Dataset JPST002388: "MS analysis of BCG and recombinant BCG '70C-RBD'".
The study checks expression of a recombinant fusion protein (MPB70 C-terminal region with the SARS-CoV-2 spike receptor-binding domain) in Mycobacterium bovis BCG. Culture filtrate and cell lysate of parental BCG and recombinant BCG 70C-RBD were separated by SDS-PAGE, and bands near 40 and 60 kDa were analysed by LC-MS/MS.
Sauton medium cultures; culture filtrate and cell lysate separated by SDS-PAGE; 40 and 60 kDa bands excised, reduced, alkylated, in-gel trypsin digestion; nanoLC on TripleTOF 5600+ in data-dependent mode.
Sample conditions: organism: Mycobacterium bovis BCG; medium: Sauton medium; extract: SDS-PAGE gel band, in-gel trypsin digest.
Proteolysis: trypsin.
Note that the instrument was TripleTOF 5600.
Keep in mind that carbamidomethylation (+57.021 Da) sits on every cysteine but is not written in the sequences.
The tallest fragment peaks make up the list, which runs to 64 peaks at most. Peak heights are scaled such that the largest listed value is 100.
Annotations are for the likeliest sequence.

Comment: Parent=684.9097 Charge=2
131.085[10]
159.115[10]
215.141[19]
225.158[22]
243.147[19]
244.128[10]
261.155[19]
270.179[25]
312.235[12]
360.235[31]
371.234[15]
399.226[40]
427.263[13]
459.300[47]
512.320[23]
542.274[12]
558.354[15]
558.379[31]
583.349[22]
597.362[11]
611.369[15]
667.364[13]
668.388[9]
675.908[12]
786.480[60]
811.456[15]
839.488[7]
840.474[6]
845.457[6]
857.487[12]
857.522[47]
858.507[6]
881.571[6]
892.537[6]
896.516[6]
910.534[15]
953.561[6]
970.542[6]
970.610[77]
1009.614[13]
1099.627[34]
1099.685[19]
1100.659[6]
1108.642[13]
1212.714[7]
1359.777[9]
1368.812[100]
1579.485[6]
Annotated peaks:
261.155  y2 +NK
459.300  y4 +VV
558.354  y5 +V
786.480  y7 +DI
857.522  y8 +A
970.610  y9 +L
1099.627  y10 +E
1212.714  y11 +L
270.179  b3 +GVL
399.226  b4 +E
583.349  b6 +LA
811.456  b8 +DI
910.534  b9 +V
1108.642  b11 +VV
243.147  y2-H2O
244.128  y2-NH3
839.488  y8-H2O
840.474  y8-NH3
953.561  y9-NH3
675.908  prec-H2O^2
1368.812  prec
Likeliest peptide: GVLELADIVVVNK (prob. 99%)
PTMs: none
Elemental formula: C62H109N15O19
Cleavages seen: 8 of 12
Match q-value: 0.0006
Order taken from the database: G1-V2, D7-I8, N12-K13